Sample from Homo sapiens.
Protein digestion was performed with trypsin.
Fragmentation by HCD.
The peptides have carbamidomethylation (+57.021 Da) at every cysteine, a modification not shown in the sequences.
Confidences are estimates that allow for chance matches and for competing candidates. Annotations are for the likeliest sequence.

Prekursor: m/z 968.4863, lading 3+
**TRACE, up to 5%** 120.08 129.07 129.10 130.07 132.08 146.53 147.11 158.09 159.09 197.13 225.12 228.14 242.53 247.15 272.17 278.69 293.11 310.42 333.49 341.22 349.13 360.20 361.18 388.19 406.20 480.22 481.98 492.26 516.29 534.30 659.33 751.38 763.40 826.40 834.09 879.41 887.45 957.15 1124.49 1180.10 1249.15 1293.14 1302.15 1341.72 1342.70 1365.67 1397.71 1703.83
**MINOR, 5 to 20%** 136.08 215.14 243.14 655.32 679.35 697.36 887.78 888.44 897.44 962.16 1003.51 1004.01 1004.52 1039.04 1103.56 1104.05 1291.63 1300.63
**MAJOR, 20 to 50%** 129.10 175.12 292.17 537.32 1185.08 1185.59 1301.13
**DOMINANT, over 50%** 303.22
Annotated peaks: {"y(1) +R": 175.12, "y(2) +K": 303.22, "y(16) 2+": 1003.51, "y(17) 2+ +A": 1039.04, "y(18) 2+ +E": 1103.56, "y(19) 2+ +Y": 1185.08, "y(20) 2+ +K": 1249.15, "b(2) +EI": 243.14, "b(3) +Y": 406.20, "b(4) +K": 534.30, "b(5) +Y": 697.36, "b(6) +E": 826.40, "b(7) +A": 897.44, "b(21) 2+": 1300.63, "y(1)-NH3": 158.09, "b(2)-H2O": 225.12, "b(3)-H2O": 388.19, "b(4)-H2O": 516.29, "b(5)-H2O": 679.35, "b(19)-H2O 2+": 1185.59, "b(21)-H2O 2+": 1291.63, "a(2)": 215.14, "parent-H2O 3+": 962.16, "int YK": 292.17, "int YE": 293.11, "immonium Y": 136.08, "immonium W": 159.09, "y(16) 2+ M+1": 1004.01, "y(18) 2+ M+1": 1104.05, "b(21) 2+ M+1": 1301.13}
Peptide: EIYKYEAPWTVYAMNWSVRPDKR as its M+1 isotope
How sure: fairly confident, 90%
Modifications: none
From protein: DDB1- and CUL4-associated factor 7 (DCAF7, P61962)
Position in protein: 9-31
Taxon: Homo sapiens
Measured neutral mass: 2902.437 Da (M+1 peak)
Order not shown by the fragments: E1-I2, P8-D21